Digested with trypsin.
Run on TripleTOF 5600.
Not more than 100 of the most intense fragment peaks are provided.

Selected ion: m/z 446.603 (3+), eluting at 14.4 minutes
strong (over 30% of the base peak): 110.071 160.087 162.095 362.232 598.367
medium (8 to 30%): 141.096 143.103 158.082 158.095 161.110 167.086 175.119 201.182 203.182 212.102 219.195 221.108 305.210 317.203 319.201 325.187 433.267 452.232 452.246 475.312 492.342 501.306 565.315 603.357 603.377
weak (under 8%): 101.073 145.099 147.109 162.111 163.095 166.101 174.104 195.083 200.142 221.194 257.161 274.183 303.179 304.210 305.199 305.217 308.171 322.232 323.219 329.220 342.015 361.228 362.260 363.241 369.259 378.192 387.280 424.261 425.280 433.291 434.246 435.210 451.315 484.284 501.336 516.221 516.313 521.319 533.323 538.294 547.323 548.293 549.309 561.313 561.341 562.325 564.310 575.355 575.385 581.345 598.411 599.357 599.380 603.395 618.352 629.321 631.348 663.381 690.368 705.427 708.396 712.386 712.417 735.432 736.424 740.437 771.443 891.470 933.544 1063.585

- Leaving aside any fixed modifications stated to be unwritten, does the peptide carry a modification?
  Yes. Mods: an iTRAQ 8-plex tag on the N-terminus.

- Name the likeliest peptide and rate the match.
  [iTRAQ8plex]-GLQHPNIVR [0.99]

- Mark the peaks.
  110.071 [Imm-H], 362.232 [b1], 598.367 [y5], 175.119 [y1], 475.312 [b2], 305.210 [tag ion], 603.377 [b3], 325.187 [internal-PNI], 501.306 [y4], 158.095 [y1-NH3], 575.385 [a3], 257.161 [y2-NH3], 484.284 [y4-NH3], 274.183 [y2], 581.345 [y5-NH3], 735.432 [y6], 740.437 [b4], 369.259 [y3-H2O]

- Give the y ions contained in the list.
  y1, y2, y4, y5 and y6.

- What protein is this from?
  Serine/threonine-protein kinase WNK3 (Wnk3, Q80XP9), residues 199 to 207; it is shared, with other genes numbering 3.

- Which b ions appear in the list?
  b1, b2, b3 and b4.